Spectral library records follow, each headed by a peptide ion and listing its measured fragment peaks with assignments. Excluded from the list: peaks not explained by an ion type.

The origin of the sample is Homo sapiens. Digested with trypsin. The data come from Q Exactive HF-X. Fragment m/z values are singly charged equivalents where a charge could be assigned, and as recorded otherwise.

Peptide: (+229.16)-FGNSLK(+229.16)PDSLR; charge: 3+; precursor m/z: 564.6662
112.087 [2] [imm(R-NH3)]
120.081 [5] [imm(F)]
158.092 [4] [y1-NH3]
175.119 [26] [y1]
230.170 [36] [intact tag]
271.177 [2] [y2-NH3]
282.109 [1] [internal PDS-H2O]
288.203 [4] [y2]
300.119 [4] [internal PDS]
349.244 [3] [a1]
358.208 [2] [y3-NH3]
375.235 [36] [y3]
377.238 [5] [b1]
434.260 [2] [b2]
548.303 [5] [b3]
570.288 [4] [y5-NH3]
572.848 [2] [y8^2]
587.315 [11] [y5]
607.340 [2] [a4]
635.335 [6] [b4]
693.892 [2] [b9-H2O^2]
720.426 [2] [a5]
748.420 [4] [b5]
944.573 [3] [y6]
1077.682 [11] [a6]
1088.653 [2] [b6-NH3]
1105.677 [27] [b6]
1315.753 [12] [y10]
1317.757 [26] [b8]
1376.793 [2] [a9]
1404.790 [8] [b9]
1691.985 [100] [precursor]
Match confidence: 0.99

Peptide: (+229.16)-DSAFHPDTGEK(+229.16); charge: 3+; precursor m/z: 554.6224
102.055 [10] [imm(E)]
110.071 [100] [imm(H)]
120.081 [17] [imm(F)]
230.170 [65] [intact tag]
317.202 [6] [a1]
376.275 [34] [y1]
432.229 [8] [b2]
475.271 [9] [a3]
503.266 [48] [b3]
505.318 [7] [y2]
562.339 [22] [y3]
622.339 [27] [a4]
650.334 [72] [b4]
663.387 [31] [y4]
759.399 [22] [a5]
778.414 [23] [y5]
787.394 [13] [b5]
875.466 [24] [y6]
Match confidence: 0.98

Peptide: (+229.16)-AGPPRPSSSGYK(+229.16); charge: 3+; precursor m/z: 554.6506
112.087 [8] [imm(R-NH3)]
136.076 [22] [imm(Y)]
230.170 [100] [intact tag]
273.212 [12] [a1]
301.207 [19] [b1]
358.228 [57] [b2]
376.275 [36] [y1]
455.282 [10] [b3]
539.340 [8] [y2]
596.360 [15] [y3]
683.393 [13] [y4]
691.410 [35] [b5-NH3]
708.435 [24] [b5]
770.423 [6] [y5]
857.457 [10] [y6]
954.510 [46] [y7]
1361.738 [27] [y11]
Match confidence: 0.99

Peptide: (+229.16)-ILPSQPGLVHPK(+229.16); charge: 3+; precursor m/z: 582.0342
101.071 [6] [imm(Q)]
110.071 [43] [imm(H)]
155.081 [11] [internal PG]
209.140 [3] [internal VH-CO]
230.170 [49] [intact tag]
235.119 [3] [internal HP]
237.134 [3] [internal VH]
237.168 [2] [y2^2]
268.166 [9] [internal PGL]
295.140 [2] [internal PSQ-H2O]
313.150 [2] [internal PSQ]
315.259 [7] [a1]
343.254 [17] [b1]
367.232 [4] [internal PGLV]
376.276 [25] [y1]
456.338 [36] [b2]
473.329 [100] [y2]
504.293 [2] [internal PGLVH]
553.391 [3] [b3]
592.376 [7] [y3-H2O]
610.388 [15] [y3]
612.429 [2] [a4]
622.413 [8] [b4-H2O]
640.423 [9] [b4]
709.456 [3] [y4]
740.487 [6] [a5]
750.471 [6] [b5-H2O]
768.482 [24] [b5]
922.556 [6] [b7]
959.596 [2] [y7-NH3]
1035.641 [8] [b8]
1134.709 [4] [b9]
Match confidence: 0.99